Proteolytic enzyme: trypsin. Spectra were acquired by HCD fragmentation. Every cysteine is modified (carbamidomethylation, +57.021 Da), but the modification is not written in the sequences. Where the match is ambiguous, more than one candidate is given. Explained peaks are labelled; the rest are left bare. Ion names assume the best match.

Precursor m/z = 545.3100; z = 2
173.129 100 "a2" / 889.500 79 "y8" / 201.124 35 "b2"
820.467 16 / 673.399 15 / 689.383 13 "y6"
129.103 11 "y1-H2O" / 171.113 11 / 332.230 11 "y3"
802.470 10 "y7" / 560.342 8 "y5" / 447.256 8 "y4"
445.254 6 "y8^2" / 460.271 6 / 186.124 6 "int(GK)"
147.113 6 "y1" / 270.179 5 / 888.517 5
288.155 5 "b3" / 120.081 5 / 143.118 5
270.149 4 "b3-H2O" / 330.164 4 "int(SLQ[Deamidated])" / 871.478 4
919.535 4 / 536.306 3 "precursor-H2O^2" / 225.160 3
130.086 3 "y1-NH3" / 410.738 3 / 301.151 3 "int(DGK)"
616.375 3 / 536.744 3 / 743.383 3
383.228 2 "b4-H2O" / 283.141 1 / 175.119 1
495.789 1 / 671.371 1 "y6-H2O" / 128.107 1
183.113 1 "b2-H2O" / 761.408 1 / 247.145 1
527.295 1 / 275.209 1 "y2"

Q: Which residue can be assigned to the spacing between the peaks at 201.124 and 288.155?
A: They sit 87.031 apart, and that matches serine (S) (residue mass 87.032).

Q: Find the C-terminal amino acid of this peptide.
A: Lysine, i.e. K.

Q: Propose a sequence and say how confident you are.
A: TVSLQ[Deamidated]IDGKK (0.99)

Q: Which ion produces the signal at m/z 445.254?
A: Peak at m/z 445.254, assigned y8^2: the last 8 residues (SLQIDGKK), charge 2+.

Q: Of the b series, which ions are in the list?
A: b2 and b3.

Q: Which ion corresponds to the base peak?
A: The annotation at m/z 173.129 is a2, which stands for the first 2 residues (TV), charge 1+, minus CO.